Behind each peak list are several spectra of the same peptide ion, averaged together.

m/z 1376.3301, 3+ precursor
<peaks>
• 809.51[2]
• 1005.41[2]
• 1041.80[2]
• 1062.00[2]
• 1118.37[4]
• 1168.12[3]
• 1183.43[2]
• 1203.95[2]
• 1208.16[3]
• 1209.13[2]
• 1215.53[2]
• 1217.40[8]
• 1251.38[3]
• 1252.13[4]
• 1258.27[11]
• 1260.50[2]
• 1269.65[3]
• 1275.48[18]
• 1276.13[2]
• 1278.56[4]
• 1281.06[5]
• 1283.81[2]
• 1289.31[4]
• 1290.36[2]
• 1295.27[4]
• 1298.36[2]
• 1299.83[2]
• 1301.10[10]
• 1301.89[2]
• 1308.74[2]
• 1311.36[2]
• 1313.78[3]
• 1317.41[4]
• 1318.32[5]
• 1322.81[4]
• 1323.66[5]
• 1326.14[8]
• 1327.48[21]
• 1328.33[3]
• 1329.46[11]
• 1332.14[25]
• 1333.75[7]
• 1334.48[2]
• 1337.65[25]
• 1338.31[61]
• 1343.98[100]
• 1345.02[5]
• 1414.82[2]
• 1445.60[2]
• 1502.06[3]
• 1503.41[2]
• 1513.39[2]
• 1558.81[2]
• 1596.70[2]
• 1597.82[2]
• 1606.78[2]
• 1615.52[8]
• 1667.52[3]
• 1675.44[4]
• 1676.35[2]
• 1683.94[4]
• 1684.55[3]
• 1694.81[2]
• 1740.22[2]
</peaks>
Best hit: TS[Phospho]SYNKHNINNPEDVVLLSQEHINTYNIIYKEEK (30%); alternatively TSS[Phospho]YNKHNINNPEDVVLLSQEHINTYNIIYKEEK (25%); alternatively T[Phospho]SSYNKHNINNPEDVVLLSQEHINTYNIIYKEEK (25%); alternatively TSSY[Phospho]NKHNINNPEDVVLLSQEHINTYNIIYKEEK (5%); alternatively none of these (15%)
The fragments leave the site open.
What each peak is, assuming the first: 1183.43 -> b21-H3PO4(2+) | 1217.40 -> y20(2+) | 1258.27 -> y31(3+) | 1343.98 -> precursor-H3PO4(3+) | 1414.82 -> y11 | 1596.70 -> b14-H3PO4 | 1597.82 -> b14-H3PO4 isotope | 1615.52 -> y27(2+) | 1667.52 -> b29-H3PO4(2+) | 1683.94 -> y28(2+)

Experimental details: Sample organism: Plasmodium falciparum. Fragmentation method: CID. MS2 resolution: low (0.5 m/z tolerance).